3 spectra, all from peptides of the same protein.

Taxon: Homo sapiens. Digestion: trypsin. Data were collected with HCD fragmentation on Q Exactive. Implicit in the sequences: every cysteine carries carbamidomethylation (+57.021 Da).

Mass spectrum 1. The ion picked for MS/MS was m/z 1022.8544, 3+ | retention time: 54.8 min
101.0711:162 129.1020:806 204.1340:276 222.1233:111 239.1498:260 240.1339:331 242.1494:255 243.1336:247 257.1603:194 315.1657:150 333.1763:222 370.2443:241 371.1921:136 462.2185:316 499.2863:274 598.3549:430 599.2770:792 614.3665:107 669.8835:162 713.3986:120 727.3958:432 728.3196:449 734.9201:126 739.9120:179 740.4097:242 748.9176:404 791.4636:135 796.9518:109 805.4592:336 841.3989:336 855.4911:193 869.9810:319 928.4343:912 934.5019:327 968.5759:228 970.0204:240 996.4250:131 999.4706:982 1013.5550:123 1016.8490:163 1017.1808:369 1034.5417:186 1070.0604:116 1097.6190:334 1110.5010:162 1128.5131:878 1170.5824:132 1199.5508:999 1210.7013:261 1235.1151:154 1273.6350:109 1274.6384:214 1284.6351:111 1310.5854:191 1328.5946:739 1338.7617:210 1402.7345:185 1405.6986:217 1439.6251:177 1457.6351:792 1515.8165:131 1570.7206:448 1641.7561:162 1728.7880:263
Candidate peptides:
* KQLEVEKLELQSALEEAEASLEHEEGK (prob. 99%)
Ions assigned:
y11	1199.55
y9	999.47
y8	928.43
y10	1128.51
y1-H2O	129.10
y5	599.28
y13	1457.64
y12	1328.59
y6	728.32
y14	1570.72
b6	727.40
b5	598.35
b13 2+	748.92
p-NH3 3+	1017.18
b14 2+	805.46
y7	841.40
b9	1097.62
b2-NH3	240.13
b16 2+	934.50
b15 2+	869.98
y4	462.22
y2	204.13
b4	499.29
y16	1728.79
b10	1210.70
b2-H2O	239.15
internal QL	242.15
internal LE	243.13
b13-NH3 2+	740.41
b3	370.24
b17 2+	970.02
b8	968.58
y3	333.18
y25 2+	1405.70
b11	1338.76
b2	257.16
b7	855.49
y12-H2O	1310.59
b18 2+	1034.54
b13-H2O 2+	739.91
y13-H2O	1439.63
p-H2O 3+	1016.85
Q immonium	101.07
y10-H2O	1110.50
y15	1641.76
b11 2+	669.88
y3-H2O	315.17
internal QLE	371.19
y21 2+	1170.58
b12 2+	713.40
b19 2+	1070.06
y23 2+	1284.64
b14-NH3 2+	796.95

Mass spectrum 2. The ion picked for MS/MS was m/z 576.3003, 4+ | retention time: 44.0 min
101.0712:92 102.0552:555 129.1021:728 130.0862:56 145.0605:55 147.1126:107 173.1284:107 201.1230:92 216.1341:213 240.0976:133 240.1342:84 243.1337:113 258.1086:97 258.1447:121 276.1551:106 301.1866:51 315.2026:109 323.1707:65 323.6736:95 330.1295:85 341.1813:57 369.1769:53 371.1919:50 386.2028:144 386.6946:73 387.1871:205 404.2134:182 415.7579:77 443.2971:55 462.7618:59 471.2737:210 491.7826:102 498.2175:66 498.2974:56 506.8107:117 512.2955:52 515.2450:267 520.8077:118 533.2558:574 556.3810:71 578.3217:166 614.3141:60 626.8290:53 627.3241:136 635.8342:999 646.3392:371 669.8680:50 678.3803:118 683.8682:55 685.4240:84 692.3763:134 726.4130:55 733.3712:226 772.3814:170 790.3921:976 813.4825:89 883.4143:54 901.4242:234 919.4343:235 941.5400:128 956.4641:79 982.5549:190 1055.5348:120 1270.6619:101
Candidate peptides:
* SKVKLEQQVDDLEGSLEQEK (prob. 99%)
Ions assigned:
b11 2+	635.83
y7	790.39
y1-H2O	129.10
y4	533.26
E immonium	102.06
y5	646.34
y4-H2O	515.25
y8	919.43
y8-H2O	901.42
y6	733.37
b2	216.13
b8 2+	471.27
y3-NH3	387.19
y3	404.21
y7-H2O	772.38
b10 2+	578.32
y3-H2O	386.20
b11-NH3 2+	627.32
b12 2+	692.38
internal EQ-H2O	240.10
b8	941.54
y2-H2O	258.14
b9 2+	520.81
internal LE	243.13
b3	315.20
y1	147.11
internal SL-CO	173.13
y2	276.16
b11	1270.66
internal EQ	258.11
y5 2+	323.67
Q immonium	101.07
internal SL	201.12
b7	813.48
internal VDD	330.13
b6	685.42
y7-H2O 2+	386.69
b5	556.38
b8-NH3 2+	462.76
y1-NH3	130.09
internal GS	145.06
b4	443.30
b12-NH3 2+	683.87
b11-H2O 2+	626.83
b9-NH3 2+	512.30
internal LEQ	371.19

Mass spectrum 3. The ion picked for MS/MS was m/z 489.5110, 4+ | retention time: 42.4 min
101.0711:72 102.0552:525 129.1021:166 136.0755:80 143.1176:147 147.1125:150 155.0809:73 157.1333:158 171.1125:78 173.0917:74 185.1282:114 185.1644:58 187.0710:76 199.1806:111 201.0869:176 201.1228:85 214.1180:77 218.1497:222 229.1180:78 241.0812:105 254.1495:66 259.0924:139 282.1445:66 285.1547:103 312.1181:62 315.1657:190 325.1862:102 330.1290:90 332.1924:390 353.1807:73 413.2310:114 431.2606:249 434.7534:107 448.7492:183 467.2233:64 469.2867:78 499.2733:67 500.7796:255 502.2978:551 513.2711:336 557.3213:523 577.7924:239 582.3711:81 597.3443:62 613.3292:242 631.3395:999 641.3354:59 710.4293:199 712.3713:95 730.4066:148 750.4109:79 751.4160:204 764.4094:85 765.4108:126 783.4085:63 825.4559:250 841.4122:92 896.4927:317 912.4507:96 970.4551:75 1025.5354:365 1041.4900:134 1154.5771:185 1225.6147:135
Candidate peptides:
* LAQRLQDAEEAVEAVNAK (prob. 99%)
Ions assigned:
y6	631.34
y5	502.30
E immonium	102.06
y3	332.19
b9	1025.54
b9 2+	513.27
b8	896.49
b7	825.46
y4	431.26
y6-H2O	613.33
b10 2+	577.79
y2	218.15
b6	710.43
y3-NH3	315.17
b10	1154.58
b8 2+	448.75
internal AE	201.09
y1-H2O	129.10
a2	157.13
y1	147.11
y7	730.41
internal AV-CO	143.12
internal EE	259.09
b11	1225.61
b7 2+	413.23
b2	185.13
internal EE-H2O	241.08
internal AVN	285.15
internal AEE	330.13
y2-NH3	201.12
b5	582.37
internal AV	171.11
b4	469.29
internal VE	229.12
internal VN	214.12
internal DA	187.07
internal AE-CO	173.09
Q immonium	101.07
internal AEE-H2O	312.12

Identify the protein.
Myosin-6 (MYH6, P13533).